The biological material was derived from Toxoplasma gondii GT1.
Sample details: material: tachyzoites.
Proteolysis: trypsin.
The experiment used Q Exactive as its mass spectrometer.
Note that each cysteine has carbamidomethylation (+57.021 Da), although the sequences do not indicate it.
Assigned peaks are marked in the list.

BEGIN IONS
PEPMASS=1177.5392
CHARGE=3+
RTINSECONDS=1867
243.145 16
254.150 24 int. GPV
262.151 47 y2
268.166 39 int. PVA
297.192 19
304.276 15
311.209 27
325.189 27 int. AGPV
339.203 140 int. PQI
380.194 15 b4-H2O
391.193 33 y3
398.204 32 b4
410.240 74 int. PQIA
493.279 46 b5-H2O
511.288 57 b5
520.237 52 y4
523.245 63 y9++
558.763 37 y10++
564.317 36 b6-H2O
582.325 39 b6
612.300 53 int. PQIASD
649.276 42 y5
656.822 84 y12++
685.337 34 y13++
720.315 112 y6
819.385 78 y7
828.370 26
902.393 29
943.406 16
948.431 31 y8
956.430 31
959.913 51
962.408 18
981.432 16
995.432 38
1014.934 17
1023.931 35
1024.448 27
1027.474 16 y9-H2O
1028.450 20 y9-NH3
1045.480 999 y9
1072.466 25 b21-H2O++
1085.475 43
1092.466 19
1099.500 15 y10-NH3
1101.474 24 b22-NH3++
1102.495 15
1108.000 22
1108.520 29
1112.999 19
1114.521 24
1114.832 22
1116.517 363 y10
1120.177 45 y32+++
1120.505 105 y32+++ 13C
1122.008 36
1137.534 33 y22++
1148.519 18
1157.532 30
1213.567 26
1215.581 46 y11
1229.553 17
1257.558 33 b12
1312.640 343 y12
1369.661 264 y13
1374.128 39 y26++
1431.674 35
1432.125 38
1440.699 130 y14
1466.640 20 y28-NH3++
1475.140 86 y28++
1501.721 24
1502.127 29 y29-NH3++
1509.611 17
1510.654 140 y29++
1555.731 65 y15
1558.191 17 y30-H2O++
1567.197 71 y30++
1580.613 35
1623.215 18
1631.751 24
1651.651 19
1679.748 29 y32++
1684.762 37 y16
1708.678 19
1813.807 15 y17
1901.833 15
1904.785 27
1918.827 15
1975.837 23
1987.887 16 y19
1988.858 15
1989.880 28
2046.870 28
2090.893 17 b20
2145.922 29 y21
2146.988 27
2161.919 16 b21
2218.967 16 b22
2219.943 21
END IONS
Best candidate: ATPQIASDSEQEKGTSSEEDAGPVAPEVAEEESR (secure)
PTMs: none
Chemical formula: C143H228N40O64
Share of listed intensity explained: 79%
Cleavages seen: 24 of 33
Source protein: Uncharacterized protein (TGGT1_244280, A0A125YI20)
Position in protein: 47-80
Taxon: Toxoplasma gondii
Observed mass: 3529.596 Da
Residues the ladder does not order: A1-T2, P3-Q4, S7-D8, S9-E12, G14-T15, S33-R34